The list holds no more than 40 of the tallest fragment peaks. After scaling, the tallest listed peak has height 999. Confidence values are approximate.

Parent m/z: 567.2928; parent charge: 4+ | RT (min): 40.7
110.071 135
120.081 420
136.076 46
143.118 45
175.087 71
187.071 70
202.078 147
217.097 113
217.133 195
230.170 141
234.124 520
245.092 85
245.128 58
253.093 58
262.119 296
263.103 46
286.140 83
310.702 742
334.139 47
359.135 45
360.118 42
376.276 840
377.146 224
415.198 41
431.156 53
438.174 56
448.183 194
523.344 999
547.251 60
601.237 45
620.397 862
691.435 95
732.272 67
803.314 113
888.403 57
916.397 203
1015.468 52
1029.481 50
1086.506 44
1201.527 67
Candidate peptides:
1. NFDAVLAMYHDQGLAPFK[TMT6plex] 0.90
Molecular formula: C102[13C]4H157N24[15N]O28S; Calculated monoisotopic mass: 2265.1455 Da; Error: -1.5 ppm; Share of listed intensity explained: 85%; Cleavages seen: 8 of 17; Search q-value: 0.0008; Precursor neutral mass: 2265.142 Da; Order taken from the database: N1-F2, L6-L14
Explained peaks:
376.276 y1
523.344 y2
620.397 y3
310.702 y3^2
691.435 y4
262.119 b2
377.146 b3
448.183 b4
547.251 b5
245.092 b2-NH3
359.135 b3-H2O
360.118 b3-NH3
431.156 b4-NH3
234.124 a2
187.071 internal DA
217.133 internal PF-CO
245.128 internal PF
253.093 internal HD
263.103 internal FD
286.140 internal DAV
334.139 internal FDA
438.174 internal HDQG
110.071 imm(H)
120.081 imm(F)
136.076 imm(Y)
230.170 whole tag

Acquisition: Organism of origin: Chryseobacterium sp. P567. Sample details: strain: WX1; material: cells; time: 24 h; medium: doxycycline degradation medium. Digestion was done with trypsin. Acquisition: HCD on Orbitrap Exploris 480.